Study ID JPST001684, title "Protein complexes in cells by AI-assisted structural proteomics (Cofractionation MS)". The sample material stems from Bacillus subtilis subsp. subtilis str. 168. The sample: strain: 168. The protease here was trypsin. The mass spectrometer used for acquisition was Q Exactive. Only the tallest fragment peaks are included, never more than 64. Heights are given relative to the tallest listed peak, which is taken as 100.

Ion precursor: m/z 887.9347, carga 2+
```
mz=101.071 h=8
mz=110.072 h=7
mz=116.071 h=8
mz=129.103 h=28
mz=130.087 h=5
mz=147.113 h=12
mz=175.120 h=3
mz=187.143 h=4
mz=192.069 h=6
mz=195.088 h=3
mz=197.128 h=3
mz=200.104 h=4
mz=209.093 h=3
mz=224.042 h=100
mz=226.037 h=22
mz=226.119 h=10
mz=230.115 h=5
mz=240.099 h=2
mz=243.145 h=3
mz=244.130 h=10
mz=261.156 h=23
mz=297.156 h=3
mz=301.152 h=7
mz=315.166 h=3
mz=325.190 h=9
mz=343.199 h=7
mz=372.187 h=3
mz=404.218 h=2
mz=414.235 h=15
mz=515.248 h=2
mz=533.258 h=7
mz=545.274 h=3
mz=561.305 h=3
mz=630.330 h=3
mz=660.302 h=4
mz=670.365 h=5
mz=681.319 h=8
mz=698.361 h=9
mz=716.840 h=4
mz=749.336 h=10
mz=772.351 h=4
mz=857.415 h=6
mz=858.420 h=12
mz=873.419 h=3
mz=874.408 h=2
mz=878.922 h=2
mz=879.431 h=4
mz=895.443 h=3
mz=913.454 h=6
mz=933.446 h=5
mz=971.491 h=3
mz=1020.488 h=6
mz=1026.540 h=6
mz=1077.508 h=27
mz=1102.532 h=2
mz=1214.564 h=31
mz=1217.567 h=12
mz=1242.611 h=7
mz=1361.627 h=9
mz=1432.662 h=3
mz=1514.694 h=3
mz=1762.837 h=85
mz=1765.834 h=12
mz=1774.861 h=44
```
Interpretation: LTQAFHGSAITDEE(+14.02)NK
Reliability: 0.45
Runners-up: LTQAFHGSAITDE(+14.02)ENK - 0.40
Species: Bacillus subtilis
Fragment annotation, assuming the first: 101.071 [imm(Q)], 110.072 [imm(H)], 129.103 [y1-H2O], 130.087 [y1-NH3], 147.113 [y1], 187.143 [a2], 197.128 [b2-H2O], 243.145 [y2-H2O], 244.130 [y2-NH3], 261.156 [y2], 301.152 [int(TQA)], 325.190 [b3-H2O], 343.199 [b3], 404.218 [y3], 414.235 [b4], 515.248 [y4-H2O], 533.258 [y4], 561.305 [b5], 670.365 [a6], 681.319 [y12++], 698.361 [b6], 716.840 [y13++], 749.336 [y6], 772.351 [y14-NH3++], 878.922 [precursor-H2O++], 879.431 [precursor-NH3++], 895.443 [b9-H2O], 913.454 [b9], 933.446 [y8], 1020.488 [y9], 1026.540 [b10], 1077.508 [y10], 1214.564 [y11], 1242.611 [b12], 1361.627 [y12], 1432.662 [y13], 1774.861 [precursor]